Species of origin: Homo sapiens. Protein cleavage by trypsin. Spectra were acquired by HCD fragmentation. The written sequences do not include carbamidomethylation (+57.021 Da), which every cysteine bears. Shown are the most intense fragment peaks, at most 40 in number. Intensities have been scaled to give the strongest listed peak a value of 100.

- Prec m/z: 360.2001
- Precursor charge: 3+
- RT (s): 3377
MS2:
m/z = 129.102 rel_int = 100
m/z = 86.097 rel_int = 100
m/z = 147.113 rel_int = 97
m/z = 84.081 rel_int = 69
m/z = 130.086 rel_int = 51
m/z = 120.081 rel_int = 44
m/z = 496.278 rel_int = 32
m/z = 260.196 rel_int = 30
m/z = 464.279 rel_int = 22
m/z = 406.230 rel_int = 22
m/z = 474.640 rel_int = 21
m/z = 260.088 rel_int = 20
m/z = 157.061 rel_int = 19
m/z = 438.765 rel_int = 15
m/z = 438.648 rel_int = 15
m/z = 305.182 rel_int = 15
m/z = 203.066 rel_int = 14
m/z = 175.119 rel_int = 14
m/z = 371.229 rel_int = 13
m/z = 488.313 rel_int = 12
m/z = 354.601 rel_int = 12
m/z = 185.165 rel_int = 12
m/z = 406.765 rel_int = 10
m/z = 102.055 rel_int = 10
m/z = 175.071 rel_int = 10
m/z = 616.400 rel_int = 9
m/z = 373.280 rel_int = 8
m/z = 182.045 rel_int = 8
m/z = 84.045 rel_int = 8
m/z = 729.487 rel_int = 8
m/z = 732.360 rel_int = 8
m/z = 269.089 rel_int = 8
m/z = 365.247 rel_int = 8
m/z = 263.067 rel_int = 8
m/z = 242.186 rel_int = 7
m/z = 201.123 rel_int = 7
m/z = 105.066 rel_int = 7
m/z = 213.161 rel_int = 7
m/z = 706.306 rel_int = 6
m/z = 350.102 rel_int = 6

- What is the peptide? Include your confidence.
  SDM(+15.99)LKDIIK
Reliability: 0.99
Runners-up: n/a

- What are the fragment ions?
  147.113 y1; 260.196 y2; 373.280 y3; 488.313 y4; 616.400 y5; 729.487 y6; 365.247 y6(2+); 438.765 y7(2+); 496.278 y8(2+); 203.066 b2; 350.102 b3; 706.306 b6; 129.102 y1-H2O; 130.086 y1-NH3; 242.186 y2-H2O; 406.765 y7-CH4SO(2+); 464.279 y8-CH4SO(2+); 175.071 a2; 263.067 internal DM(+15.99); 84.081 immonium K-NH3; 86.097 immonium L/I

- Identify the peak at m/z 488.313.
  For m/z 488.313, the assignment is y4: the last 4 residues (DIIK), charge 1+.

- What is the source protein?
  Melanoma-associated antigen D2 (MAGED2, Q9UNF1), residues 303 to 311.

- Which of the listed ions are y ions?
  y1, y2, y3, y4, y5, y6, y7 and y8.